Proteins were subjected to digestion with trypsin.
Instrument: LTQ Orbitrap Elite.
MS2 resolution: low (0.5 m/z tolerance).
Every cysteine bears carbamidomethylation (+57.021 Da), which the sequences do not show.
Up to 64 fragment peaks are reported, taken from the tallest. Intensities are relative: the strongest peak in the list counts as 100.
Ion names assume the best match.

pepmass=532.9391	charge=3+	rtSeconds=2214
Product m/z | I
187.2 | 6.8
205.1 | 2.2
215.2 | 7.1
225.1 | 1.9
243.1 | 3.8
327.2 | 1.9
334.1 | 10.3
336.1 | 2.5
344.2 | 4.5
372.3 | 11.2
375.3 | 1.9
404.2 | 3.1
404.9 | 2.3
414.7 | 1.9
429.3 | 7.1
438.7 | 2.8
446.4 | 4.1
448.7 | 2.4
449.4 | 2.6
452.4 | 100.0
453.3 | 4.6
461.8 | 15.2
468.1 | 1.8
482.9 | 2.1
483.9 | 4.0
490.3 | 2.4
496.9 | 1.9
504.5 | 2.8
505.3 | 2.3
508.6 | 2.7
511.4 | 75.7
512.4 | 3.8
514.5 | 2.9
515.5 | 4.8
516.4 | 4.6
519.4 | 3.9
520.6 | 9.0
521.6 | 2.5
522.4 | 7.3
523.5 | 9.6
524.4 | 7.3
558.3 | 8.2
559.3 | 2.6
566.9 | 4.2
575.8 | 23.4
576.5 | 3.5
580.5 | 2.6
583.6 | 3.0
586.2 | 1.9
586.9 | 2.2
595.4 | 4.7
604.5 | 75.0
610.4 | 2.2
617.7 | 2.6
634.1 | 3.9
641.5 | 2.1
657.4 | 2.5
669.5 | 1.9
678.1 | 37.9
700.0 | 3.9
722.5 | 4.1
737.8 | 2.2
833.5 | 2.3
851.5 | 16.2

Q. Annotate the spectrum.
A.
mz,ion
404.2,y8^2+
461.8,y9^2+
511.4,y10^2+
575.8,y11^2+
604.5,y12^2+
678.1,y13^2+
452.4,y13^3+
243.1,b2
372.3,b3-H2O
520.6,b10-H2O^2+
215.2,a2

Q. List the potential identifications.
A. ELFGEVDPLGGQAHK - 99%

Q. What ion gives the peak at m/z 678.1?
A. The ion at m/z 678.1 is y13^2+, corresponding to the last 13 residues (FGEVDPLGGQAHK), charge 2+.

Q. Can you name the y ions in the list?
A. y8, y9, y10, y11, y12 and y13.

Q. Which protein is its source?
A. Uncharacterized protein (30M24.380, Q586P5), residues 79 to 93.

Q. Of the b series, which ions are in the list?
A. b2.